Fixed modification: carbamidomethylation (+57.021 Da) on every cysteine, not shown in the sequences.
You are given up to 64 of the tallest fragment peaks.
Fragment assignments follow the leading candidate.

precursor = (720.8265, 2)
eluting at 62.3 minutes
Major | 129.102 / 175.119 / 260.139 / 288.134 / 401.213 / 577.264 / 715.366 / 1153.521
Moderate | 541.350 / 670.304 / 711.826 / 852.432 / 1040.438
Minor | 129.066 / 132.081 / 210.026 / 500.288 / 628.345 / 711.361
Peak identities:
  175.119 y1+
  401.213 y3+
  500.288 y4+
  628.345 y5+
  715.366 y6+
  852.432 y7+
  1153.521 y10+
  577.264 y10++
  670.304 y11++
  288.134 b2+
  1040.438 b9+
  260.139 a2+
  711.826 prec-H2O++
Leading candidate: TWGDEHSQVPER
Estimated probability: 99%
Runners-up: none close
Modified residues: none
Calculated mass: 1439.6430 Da
Error: -3.1 ppm
Bond coverage: 8 of 11
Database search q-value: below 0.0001
From protein: GSH-dependent disulfide bond oxidoreductase (yghU, Q88IR6)
Observed mass: 1439.638 Da

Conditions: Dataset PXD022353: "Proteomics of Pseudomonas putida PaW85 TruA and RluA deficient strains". The sample is from Pseudomonas putida KT2440. The sample: strain: PaW85 (KT2440 isogenic); material: whole cells; genotype: wild type; medium: M9 glucose + casamino acids; time: mid-log phase. Protein cleavage by trypsin. The spectra were recorded on LTQ Orbitrap XL.